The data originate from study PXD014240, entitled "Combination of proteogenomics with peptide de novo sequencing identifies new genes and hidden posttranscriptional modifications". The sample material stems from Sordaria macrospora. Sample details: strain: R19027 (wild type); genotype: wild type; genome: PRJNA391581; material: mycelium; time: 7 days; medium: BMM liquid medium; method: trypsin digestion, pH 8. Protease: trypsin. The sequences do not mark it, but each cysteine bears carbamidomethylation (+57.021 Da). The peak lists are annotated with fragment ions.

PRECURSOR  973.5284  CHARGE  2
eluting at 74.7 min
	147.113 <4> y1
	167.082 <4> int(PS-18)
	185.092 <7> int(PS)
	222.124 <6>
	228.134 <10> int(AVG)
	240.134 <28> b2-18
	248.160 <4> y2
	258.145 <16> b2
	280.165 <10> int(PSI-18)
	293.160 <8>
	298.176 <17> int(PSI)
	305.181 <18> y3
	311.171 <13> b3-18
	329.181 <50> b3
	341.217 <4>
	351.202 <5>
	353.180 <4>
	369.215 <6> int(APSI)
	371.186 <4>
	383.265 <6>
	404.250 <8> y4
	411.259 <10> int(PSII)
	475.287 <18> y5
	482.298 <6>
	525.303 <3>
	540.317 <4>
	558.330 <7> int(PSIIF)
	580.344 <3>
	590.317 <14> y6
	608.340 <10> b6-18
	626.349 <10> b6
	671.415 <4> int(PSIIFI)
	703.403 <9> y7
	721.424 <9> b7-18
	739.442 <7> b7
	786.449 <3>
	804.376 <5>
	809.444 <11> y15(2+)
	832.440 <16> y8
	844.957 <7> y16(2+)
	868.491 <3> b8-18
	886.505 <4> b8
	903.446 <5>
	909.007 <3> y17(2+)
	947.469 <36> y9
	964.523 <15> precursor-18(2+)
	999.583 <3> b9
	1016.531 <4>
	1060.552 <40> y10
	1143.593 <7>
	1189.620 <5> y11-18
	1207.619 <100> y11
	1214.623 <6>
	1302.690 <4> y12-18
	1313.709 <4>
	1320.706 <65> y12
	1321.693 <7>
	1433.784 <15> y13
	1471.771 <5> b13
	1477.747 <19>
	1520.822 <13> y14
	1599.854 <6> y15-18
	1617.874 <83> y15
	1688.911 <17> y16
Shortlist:
#1 EKAPSIIFIDELDAVGTK: 0.99
PTMs: none; Chemical formula: C88H144N20O29; Error: +0.7 ppm; Intensity explained: 87%; Backbone bonds with an ion: 17 of 17; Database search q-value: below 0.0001; Protein match: 26S proteasome regulatory subunit 6A (SMACR_07333, A0A8S8ZH55); Organism: Sordaria macrospora; Order not shown by the fragments: none